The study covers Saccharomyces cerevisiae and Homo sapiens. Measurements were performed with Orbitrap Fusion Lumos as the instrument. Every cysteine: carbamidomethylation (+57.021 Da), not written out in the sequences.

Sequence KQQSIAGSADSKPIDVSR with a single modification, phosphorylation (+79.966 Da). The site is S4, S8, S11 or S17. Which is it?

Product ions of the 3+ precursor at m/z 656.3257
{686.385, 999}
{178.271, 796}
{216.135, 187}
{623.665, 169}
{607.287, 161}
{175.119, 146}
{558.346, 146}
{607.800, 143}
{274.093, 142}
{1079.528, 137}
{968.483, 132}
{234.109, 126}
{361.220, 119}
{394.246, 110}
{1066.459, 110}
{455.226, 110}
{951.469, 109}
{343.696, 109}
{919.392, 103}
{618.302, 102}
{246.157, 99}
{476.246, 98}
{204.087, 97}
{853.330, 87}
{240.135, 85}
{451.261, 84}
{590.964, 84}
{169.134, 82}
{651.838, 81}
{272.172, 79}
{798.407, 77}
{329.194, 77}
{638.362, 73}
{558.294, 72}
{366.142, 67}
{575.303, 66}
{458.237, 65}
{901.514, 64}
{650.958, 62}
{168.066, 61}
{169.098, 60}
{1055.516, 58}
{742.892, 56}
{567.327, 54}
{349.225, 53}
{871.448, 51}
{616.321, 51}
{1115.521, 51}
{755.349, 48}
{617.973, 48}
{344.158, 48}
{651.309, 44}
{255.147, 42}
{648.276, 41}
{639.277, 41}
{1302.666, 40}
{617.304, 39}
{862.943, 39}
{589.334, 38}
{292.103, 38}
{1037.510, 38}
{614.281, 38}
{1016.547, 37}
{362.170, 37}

site: S4 | peptide: KQQS(ph)IAGSADSKPIDVSR. On the basis of y12^2 at 616.321, y13^2 at 651.838 and y13 at 1302.666, the site that fits is S4, not S8. It is S4, and not S11, that fits y8^2 at 451.261, y13^2 at 651.838 and b10 at 1066.459. S4 fits y3 at 361.220, y6 at 686.385 and b10 at 1066.459; the alternative, S17, fails to.

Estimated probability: 0.99
Peak assignments: 175.119 y1 +R | 361.220 y3 +VS | 476.246 y4 +D | 589.334 y5 +I | 686.385 y6 +P | 343.696 y6^2 | 901.514 y8 +SK | 451.261 y8^2 | 1016.547 y9 +D | 616.321 y12^2 +GSA | 1302.666 y13 +A | 651.838 y13^2 | 1066.459 b10 | 458.237 y4-H2O | 607.800 y12-NH3^2 | 742.892 y15-H3PO4^2 | 240.135 b2-NH3 | 567.327 b5-H3PO4 | 648.276 b5-NH3 | 638.362 b6-H3PO4 | 968.483 b10-H3PO4 | 1055.516 b11-H3PO4 | 623.665 parent-H3PO4^3 | 216.135 int SK